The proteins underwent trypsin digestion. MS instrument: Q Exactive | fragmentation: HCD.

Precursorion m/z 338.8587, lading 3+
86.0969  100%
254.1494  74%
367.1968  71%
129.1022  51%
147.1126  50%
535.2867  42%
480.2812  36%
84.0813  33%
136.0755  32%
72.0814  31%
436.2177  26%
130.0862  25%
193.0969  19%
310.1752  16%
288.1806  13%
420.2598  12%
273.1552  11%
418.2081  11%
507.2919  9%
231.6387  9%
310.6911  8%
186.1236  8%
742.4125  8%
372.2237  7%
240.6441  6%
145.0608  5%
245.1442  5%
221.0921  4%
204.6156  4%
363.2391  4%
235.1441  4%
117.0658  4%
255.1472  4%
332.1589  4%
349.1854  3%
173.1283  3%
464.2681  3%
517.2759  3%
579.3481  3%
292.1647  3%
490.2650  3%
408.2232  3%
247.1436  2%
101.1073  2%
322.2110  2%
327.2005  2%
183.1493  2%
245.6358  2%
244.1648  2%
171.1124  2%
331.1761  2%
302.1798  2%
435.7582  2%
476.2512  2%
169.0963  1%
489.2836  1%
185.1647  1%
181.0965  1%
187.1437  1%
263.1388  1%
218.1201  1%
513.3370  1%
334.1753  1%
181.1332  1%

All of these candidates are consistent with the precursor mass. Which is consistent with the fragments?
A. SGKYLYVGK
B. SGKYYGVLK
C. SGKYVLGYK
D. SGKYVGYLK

Candidate C.

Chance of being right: 99%
Peak identities: 72.0814 Imm-V, 84.0813 Imm-K-NH3, 86.0969 Imm-L/I, 101.1073 Imm-K, 117.0658 a2, 129.1022 y1-H2O, 130.0862 y1-NH3, 136.0755 Imm-Y, 145.0608 b2, 147.1126 y1, 171.1124 internal LG, 186.1236 internal GK, 193.0969 internal GY-CO, 221.0921 internal GY, 235.1441 internal YV-CO, 240.6441 y4++, 255.1472 b3-H2O, 263.1388 internal YV, 273.1552 b3, 292.1647 y2-H2O, 310.1752 y2, 334.1753 internal LGY, 349.1854 y3-H2O, 367.1968 y3, 408.2232 a4, 418.2081 b4-H2O, 435.7582 y7++, 436.2177 b4, 464.2681 y8++, 480.2812 y4, 507.2919 a5, 517.2759 b5-H2O, 535.2867 b5, 579.3481 y5, 742.4125 y6